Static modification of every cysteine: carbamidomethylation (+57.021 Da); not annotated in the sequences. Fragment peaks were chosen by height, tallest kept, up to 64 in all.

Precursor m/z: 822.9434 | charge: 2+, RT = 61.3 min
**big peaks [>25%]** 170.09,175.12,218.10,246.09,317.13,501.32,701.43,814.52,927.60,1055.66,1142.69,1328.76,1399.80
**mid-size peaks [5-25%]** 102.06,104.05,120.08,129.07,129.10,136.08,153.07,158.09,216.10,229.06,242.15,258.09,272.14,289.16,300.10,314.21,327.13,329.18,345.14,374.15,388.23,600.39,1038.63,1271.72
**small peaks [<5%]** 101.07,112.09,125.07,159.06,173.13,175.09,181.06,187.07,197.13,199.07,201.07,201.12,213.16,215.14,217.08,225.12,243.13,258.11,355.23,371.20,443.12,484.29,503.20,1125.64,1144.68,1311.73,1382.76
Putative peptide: NMAGESQLITVIVNR, 0.99
PTMs: none; Molecular formula: C69H121N21O23S; Monoisotopic mass: 1643.8665 Da; Precursor error: +3.5 ppm; Intensity explained: 86%; Bond coverage: 13 of 14; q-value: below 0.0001; Protein: P-II family nitrogen regulator (TPHV1_70038, A0A0B7H1R9); Precursor neutral mass: 1643.872 Da
Ions assigned: y12 1328.76; y6 701.43; y10 1142.69; b2 246.09; y7 814.52; y8 927.60; a2 218.10; y4 501.32; y13 1399.80; y9 1055.66; b3 317.13; y1 175.12; y3 388.23; b2-NH3 229.06; y5 600.39; b3-NH3 300.10; internal SQ 216.10; y2 289.16; immonium M 104.05; y2-NH3 272.14; internal QL 242.15; internal AG 129.07; internal ITV 314.21; internal ESQ-H2O 327.13; internal SQL 329.18; immonium E 102.06; b4 374.15; y1-NH3 158.09; y9-NH3 1038.63; internal ESQ 345.14; internal GE 187.07; internal IT 215.14; y3-NH3 371.20; internal IT-H2O 197.13; internal ES-H2O 199.07; internal VI 213.16; internal TV 201.12; y12-NH3 1311.73; immonium R-NH3 112.09; y4-NH3 484.29; y13-NH3 1382.76; internal QLI 355.23; internal ES 217.08; internal TV-CO 173.13; b5 503.20; immonium Q 101.07

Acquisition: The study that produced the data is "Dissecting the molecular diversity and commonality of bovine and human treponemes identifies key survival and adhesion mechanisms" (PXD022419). Sample conditions: material: cell pellet. Digestion enzyme: trypsin. MS instrument: Q Exactive.